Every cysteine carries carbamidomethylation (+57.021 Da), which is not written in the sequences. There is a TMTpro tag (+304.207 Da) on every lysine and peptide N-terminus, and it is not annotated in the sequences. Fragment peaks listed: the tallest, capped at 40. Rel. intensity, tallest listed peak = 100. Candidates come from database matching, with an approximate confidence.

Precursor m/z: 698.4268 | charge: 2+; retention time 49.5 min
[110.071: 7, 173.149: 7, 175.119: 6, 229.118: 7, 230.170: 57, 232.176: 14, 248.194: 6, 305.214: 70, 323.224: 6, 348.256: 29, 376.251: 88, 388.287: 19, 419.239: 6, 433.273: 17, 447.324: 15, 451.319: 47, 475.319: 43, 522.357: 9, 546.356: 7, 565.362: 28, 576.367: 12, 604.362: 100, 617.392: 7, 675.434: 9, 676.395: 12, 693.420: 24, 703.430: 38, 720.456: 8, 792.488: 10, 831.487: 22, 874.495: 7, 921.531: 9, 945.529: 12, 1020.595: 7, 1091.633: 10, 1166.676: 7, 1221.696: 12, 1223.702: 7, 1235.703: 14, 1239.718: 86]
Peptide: AVEVQNK (prob. 0.99)
Molecular formula: C49[13C]14H108N12[15N]4O18
Theoretical neutral mass: 1394.8379 Da
Error: +0.9 ppm
Explained intensity: 65%
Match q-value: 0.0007
From protein: DNA (cytosine-5)-methyltransferase 3A (Dnmt3a, O88508)
Protein's organism: Mus musculus
Order taken from the database: none
Fragment assignments:
229.118,VE internal
305.214,intact tag
348.256,a1
376.251,b1
447.324,a2
451.319,y1
475.319,b2
565.362,y2
576.367,a3
604.362,b3
675.434,a4
676.395,y3-NH3
693.420,y3
703.430,b4
792.488,y4
831.487,b5
921.531,y5
945.529,b6
1020.595,y6

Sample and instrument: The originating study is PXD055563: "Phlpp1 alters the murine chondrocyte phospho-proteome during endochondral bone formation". Taxonomy: Mus musculus. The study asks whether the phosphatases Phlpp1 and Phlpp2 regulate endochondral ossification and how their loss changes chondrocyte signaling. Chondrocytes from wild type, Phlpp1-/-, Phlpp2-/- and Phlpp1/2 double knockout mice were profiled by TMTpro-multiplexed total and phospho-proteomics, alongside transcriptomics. Sample conditions: material: chondrocytes; extract: total protein (unenriched); fraction: 04. enzyme=trypsin. The experiment used Orbitrap Fusion Lumos as its mass spectrometer.